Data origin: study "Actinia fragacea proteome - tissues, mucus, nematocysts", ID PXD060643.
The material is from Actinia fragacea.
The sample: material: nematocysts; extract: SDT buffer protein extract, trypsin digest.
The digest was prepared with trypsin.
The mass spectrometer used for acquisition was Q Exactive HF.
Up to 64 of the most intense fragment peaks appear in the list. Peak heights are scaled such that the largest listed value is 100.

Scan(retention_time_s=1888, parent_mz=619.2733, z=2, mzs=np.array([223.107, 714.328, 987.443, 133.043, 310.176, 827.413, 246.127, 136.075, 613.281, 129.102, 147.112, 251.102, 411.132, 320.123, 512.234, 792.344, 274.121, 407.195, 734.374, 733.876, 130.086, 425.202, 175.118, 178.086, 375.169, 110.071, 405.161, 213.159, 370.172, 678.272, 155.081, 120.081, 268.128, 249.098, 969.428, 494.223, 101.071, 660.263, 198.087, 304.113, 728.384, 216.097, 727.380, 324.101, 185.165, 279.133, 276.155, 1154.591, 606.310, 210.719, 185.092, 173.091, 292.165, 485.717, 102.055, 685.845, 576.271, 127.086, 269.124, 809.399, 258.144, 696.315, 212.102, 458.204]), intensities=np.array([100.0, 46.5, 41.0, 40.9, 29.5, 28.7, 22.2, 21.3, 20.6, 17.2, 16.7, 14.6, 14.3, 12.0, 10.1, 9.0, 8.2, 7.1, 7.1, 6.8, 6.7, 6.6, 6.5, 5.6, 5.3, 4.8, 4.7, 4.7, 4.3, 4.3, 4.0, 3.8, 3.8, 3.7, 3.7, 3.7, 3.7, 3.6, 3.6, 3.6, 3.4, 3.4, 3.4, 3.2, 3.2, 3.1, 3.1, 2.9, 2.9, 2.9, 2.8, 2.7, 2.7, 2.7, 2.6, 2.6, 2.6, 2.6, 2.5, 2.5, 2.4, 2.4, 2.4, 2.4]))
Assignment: SYC[Carbamidomethyl]LTTSDYK (confident)
Molecular formula: C53H80N12O20S
Error: -1.0 ppm
Intensity explained: 77%
Protein: Actin-interacting protein 1 (LOC116298675, A0A6P8ICY5)
Location: 513-522
Residues the ladder does not order: S1-Y2
Ions assigned:
- a2, 223.11
- y6, 714.33
- y8, 987.44
- immonium C(cam), 133.04
- y2, 310.18
- y7, 827.41
- internal C[Carbamidomethyl]L-CO, 246.13
- immonium Y, 136.08
- y5, 613.28
- y1-H2O, 129.10
- y1, 147.11
- b2, 251.10
- b3, 411.13
- y4, 512.23
- internal C[Carbamidomethyl]L, 274.12
- y3-H2O, 407.20
- y1-NH3, 130.09
- y3, 425.20
- internal C[Carbamidomethyl]LT, 375.17
- internal TTSD, 405.16
- y8-H2O, 969.43
- y8(2+), 494.22
- internal TSD, 304.11
- internal YC[Carbamidomethyl], 324.10
- y2-H2O, 292.17
- y8-NH3(2+), 485.72
- y7-H2O, 809.40
- y6-H2O, 696.32